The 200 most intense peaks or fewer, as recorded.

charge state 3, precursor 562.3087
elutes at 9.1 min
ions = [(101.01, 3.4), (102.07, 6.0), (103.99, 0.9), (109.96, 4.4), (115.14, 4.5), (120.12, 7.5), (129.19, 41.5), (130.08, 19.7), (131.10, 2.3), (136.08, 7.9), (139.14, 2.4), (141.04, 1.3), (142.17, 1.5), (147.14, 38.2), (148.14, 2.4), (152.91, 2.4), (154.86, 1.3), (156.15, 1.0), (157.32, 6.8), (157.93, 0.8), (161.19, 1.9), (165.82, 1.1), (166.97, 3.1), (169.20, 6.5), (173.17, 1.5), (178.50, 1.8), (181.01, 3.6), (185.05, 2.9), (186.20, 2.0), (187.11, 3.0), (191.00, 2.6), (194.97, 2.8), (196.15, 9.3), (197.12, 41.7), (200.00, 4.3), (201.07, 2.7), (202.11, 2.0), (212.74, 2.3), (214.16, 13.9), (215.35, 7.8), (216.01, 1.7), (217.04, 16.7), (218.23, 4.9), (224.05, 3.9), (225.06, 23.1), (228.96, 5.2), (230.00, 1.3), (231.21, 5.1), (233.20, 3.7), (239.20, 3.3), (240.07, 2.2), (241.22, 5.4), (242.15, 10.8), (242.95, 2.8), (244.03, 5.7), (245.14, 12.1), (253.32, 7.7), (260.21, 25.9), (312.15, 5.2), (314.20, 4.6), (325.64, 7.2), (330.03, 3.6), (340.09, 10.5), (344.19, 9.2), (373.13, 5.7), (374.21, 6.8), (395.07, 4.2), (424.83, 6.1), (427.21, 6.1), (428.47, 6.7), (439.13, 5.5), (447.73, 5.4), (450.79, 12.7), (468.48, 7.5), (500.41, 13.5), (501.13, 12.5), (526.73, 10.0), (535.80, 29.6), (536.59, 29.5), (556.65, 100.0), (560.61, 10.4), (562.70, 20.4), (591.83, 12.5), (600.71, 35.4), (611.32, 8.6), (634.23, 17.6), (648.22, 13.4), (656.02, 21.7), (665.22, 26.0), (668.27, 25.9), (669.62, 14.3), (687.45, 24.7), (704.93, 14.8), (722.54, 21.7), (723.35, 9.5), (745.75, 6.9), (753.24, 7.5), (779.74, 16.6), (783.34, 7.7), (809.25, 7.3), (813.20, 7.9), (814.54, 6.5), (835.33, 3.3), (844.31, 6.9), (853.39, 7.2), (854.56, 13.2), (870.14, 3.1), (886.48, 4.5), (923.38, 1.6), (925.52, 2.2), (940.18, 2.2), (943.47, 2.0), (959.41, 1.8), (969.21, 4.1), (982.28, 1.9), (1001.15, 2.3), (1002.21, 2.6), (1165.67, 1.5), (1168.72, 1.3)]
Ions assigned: 147.14 [y_1], 260.21 [y_2], 814.54 [y_7], 665.22 [y_13 2+], 722.54 [y_14 2+], 242.15 [b_2], 129.19 [y_1-H2O], 656.02 [y_13-H2O 2+], 225.06 [b_2-NH3], 340.09 [b_3-NH3], 668.27 [b_6-H2O], 101.01 [a_1], 214.16 [a_2], 500.41 [b_10 2+ or y_10 2+], 526.73 [b_11-H2O 2+ or y_11-H2O 2+], 535.80 [b_11 2+ or y_11 2+], 600.71 [y_12 2+ or b_12 2+], 556.65 [p-H2O 3+]
Proposed sequence: QLDEEAGGAKAELLLK, probability 99%
PTMs: none
Calculated mass: 1683.9043 Da
Explained intensity: 41%
Backbone bonds with an ion: 5 of 15
Measured neutral mass: 1683.904 Da

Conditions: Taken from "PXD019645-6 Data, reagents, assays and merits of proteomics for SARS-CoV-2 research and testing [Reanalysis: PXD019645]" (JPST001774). Proteolysis: trypsin. For these measurements the instrument was Orbitrap Fusion Lumos. The fragment scans are low resolution (about ±0.5 m/z).